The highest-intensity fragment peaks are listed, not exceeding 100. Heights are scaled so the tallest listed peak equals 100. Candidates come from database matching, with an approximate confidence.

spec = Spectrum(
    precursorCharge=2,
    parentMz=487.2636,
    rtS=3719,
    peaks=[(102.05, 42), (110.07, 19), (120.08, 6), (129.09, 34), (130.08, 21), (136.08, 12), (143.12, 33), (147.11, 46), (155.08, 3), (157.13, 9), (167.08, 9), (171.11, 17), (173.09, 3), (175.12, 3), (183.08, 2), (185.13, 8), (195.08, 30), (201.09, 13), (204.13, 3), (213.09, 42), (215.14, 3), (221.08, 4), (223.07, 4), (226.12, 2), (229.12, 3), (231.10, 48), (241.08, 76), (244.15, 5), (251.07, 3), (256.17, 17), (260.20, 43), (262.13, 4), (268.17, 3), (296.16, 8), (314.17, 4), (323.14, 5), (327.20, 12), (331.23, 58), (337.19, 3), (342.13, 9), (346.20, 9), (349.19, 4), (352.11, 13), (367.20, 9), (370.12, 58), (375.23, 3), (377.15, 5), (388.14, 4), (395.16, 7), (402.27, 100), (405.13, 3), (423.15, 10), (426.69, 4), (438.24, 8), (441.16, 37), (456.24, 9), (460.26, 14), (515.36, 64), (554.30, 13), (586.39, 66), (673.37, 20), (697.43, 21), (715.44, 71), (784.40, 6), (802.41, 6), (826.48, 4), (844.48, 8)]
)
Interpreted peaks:
* 102.05 = a1
* 147.11 = y1
* 157.13 = internal AL-CO
* 173.09 = internal EA-CO
* 183.08 = internal EA-H2O
* 185.13 = internal AL
* 201.09 = internal EA
* 231.10 = a2
* 241.08 = b2-H2O
* 256.17 = internal ALA
* 260.20 = y2
* 296.16 = internal EAL-H2O
* 314.17 = internal EAL
* 327.20 = internal ALAA
* 370.12 = b3-H2O
* 388.14 = b3
* 402.27 = y4
* 441.16 = b4-H2O
* 515.36 = y5
* 586.39 = y6
* 697.43 = y7-H2O
* 715.44 = y7
* 826.48 = y8-H2O
* 844.48 = y8
Best hit: EEEALAALK - 0.99
Modifications: none; Error: -0.1 ppm; Matched intensity: 61%; Bonds covered: 7 of 8; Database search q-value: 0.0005; From protein: Fatty-acid and retinol-binding protein 1 (HPBE_LOCUS23575, A0A183GLK6); Measured neutral mass: 972.513 Da; Cleavage: one end was not made by the enzyme; Residues whose order the peaks leave open: none

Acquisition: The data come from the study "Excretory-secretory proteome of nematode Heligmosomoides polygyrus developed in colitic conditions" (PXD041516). The sample was prepared from Heligmosomoides polygyrus bakeri. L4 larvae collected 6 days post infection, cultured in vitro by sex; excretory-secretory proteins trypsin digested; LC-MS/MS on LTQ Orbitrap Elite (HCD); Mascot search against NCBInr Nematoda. The sample: material: excretory-secretory products; time: L4 stage (6 days post infection). The protease used was trypsin. Run on LTQ Orbitrap Elite.